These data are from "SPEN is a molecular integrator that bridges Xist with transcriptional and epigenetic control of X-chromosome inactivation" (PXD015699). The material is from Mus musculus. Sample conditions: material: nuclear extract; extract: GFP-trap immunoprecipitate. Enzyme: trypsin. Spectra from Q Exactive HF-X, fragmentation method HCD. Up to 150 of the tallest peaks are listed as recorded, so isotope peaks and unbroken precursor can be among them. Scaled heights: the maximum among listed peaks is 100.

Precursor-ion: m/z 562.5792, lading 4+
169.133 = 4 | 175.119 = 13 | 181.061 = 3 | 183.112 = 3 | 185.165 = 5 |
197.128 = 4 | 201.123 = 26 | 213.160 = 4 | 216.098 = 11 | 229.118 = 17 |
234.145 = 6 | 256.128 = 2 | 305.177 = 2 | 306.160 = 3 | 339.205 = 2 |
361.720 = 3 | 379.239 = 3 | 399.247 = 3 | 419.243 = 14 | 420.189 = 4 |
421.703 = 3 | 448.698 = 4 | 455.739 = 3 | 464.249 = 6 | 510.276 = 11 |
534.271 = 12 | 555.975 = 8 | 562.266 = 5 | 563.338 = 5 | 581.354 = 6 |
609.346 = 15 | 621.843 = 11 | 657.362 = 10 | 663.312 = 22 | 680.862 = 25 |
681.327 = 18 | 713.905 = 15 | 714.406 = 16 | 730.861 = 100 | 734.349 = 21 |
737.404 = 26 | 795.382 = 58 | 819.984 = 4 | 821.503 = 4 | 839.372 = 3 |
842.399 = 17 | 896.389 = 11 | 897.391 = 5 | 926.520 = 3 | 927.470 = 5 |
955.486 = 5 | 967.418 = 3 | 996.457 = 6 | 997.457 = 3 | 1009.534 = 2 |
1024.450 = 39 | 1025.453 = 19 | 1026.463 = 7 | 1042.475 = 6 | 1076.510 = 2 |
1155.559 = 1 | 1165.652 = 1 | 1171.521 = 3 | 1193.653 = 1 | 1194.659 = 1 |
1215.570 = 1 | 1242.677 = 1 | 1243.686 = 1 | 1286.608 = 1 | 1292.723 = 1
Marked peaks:
y(2) +SK 234.15
y(11) 1242.68
y(11)(2+) 621.84
y(12)(2+) +A 657.36
y(13)(2+) +L 713.91
y(15)(2+) +LV 819.98
b(5) 510.28
b(6) +V 609.35
b(6)(2+) 305.18
b(7)(2+) +L 361.72
b(8) +V 821.50
a(6) 581.35
y(13)(2+) M+1 714.41
y(11) M+1 1243.69
Peptide: GRAPQVLVLAPTRELANQVSK
Probability correct: 90%
Modified residues: none; Precursor error: +0.8 ppm; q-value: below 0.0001; Organism: Mus musculus; Measured neutral mass: 2246.288 Da; Stretches of unproven order: G1-Q5, P11-V19, S20-K21